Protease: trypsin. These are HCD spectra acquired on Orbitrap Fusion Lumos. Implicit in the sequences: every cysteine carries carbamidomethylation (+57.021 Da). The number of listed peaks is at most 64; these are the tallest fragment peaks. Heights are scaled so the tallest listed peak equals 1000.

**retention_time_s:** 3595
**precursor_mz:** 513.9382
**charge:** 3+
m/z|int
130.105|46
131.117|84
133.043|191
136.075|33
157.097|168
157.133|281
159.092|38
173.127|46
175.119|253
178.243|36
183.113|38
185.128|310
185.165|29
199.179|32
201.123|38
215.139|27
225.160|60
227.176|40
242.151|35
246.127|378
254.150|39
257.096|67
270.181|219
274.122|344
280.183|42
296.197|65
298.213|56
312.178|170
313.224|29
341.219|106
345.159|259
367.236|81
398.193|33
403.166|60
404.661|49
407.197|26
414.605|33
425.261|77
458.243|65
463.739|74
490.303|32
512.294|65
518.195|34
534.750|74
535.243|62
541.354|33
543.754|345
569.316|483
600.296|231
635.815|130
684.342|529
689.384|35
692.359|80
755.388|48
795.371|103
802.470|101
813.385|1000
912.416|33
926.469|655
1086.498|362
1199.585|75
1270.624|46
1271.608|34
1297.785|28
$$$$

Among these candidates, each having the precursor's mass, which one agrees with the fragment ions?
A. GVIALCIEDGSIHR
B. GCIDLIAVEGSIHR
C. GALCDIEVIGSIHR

GVIALCIEDGSIHR, candidate A. Count the b and y ions that match: 20 for A, 5 for B and 6 for C.

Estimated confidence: 0.99
Ion assignments: {"y1": 175.119, "y2": 312.178, "y3": 425.261, "y4": 512.294, "y5": 569.316, "y6": 684.342, "y7": 813.385, "y7^2": 407.197, "y8": 926.469, "y8^2": 463.739, "y9": 1086.498, "y9^2": 543.754, "y10": 1199.585, "y10^2": 600.296, "y11": 1270.624, "y11^2": 635.815, "y12^2": 692.359, "b2": 157.097, "b3": 270.181, "b4": 341.219, "y7-H2O": 795.371, "y7-H2O^2": 398.193, "y9-H2O^2": 534.750, "y9-NH3^2": 535.243, "a4": 313.224, "IA-CO internal": 157.133, "SI-CO internal": 173.127, "SI-H2O internal": 183.113, "IA internal": 185.128, "SI internal": 201.123, "LC-CO internal": 246.127, "LC internal": 274.122, "IAL internal": 298.213, "ALC internal": 345.159, "CIE internal": 403.166, "IALC internal": 458.243, "CIED internal": 518.195, "imm. C(cam)": 133.043}